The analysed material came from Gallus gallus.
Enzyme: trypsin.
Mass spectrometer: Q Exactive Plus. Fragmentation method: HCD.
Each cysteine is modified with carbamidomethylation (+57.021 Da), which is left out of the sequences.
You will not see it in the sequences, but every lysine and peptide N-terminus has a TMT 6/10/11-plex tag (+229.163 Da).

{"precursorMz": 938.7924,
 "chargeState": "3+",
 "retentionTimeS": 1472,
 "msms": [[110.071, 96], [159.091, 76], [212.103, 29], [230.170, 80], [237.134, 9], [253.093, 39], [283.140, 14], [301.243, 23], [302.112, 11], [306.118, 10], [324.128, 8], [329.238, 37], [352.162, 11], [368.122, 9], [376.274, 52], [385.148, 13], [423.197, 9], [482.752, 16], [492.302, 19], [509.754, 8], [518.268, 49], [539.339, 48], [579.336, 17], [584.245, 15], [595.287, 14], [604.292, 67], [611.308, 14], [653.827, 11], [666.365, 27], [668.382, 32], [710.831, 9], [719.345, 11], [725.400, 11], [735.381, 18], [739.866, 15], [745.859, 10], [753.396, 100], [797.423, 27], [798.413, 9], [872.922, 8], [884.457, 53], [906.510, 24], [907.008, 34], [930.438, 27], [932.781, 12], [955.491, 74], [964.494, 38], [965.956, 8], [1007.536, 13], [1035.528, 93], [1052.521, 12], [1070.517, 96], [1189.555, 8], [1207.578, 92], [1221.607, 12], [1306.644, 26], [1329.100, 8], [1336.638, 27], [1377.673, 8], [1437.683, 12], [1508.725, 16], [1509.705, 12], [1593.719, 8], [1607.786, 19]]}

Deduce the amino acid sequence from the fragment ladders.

In neutral form, the 3+ precursor at m/z 938.7924 has a mass of 2813.355 Da.

In the y series, reading runs from the C-terminus and begins at water plus a proton (19.018):
y1 376.274: +357.256 = K(+229.16)
y2 539.339: +163.065 = Y
y3 668.382: +129.043 = E
y4 797.423: +129.041 = E
y5 884.457: +87.034 = S
y6 955.491: +71.034 = A
y7 1070.517: +115.026 = D
y8 1207.578: +137.061 = H
y9 1306.644: +99.066 = V
y10 1377.673: +71.029 = A
What remains between the final y ion and the whole peptide (MH+)? 1436.69 = an open gap

In the b series, reading runs from the N-terminus and begins at a proton (1.007):
b1 329.238: +328.231 = V with the terminal +229.16
b2 492.302: +163.064 = Y
b3 579.336: +87.034 = S
b4 666.365: +87.029 = S
b5 753.396: +87.031 = S
b7 964.494: +211.098 = a gap that may be N + P (this step gives no order)
b8 1035.528: +71.034 = A
b9 1221.607: +186.079 = W
b10 1336.638: +115.031 = D
b11 1437.683: +101.045 = T
b12 1508.725: +71.042 = A
b13 1607.786: +99.061 = V

These steps get as far as VYSSS(211.098 Da)AWDTAVHDASEEYK, leaving the gaps open.

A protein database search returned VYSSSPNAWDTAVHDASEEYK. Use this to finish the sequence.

Gap 211.098 -> PN (211.096)
Total: 2813.355 Da calculated, 2813.355 Da from the precursor.

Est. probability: 0.99
What each peak is: b5 at 753.40; Imm-H at 110.07; y7 at 1070.52; b8 at 1035.53; y8 at 1207.58; cleaved tag at 230.17; Imm-W at 159.09; y6 at 955.49; y8 2+ at 604.29; y5 at 884.46; y1 at 376.27; y2 at 539.34; internal-HD at 253.09; b7 at 964.49; b1 at 329.24; y3 at 668.38; internal-PN at 212.10; b15 2+ at 930.44; b4 at 666.37; b10 at 1336.64; y4 at 797.42; y9 at 1306.64; a1 at 301.24; b2 at 492.30; b13 at 1607.79; b5-H2O at 735.38; b3 at 579.34; b12 at 1508.73; internal-PNAWD at 584.25; y11 2+ at 739.87; internal-PNA at 283.14; y8-H2O 2+ at 595.29; a8 at 1007.54; b11 at 1437.68; b9 at 1221.61; p-H2O 3+ at 932.78; internal-VHD at 352.16; internal-WD at 302.11; a5 at 725.40; y9 2+ at 653.83; internal-VH at 237.13; internal-AVHD at 423.20; b16 2+ at 965.96; internal-HDA at 324.13; b14 2+ at 872.92; y10 at 1377.67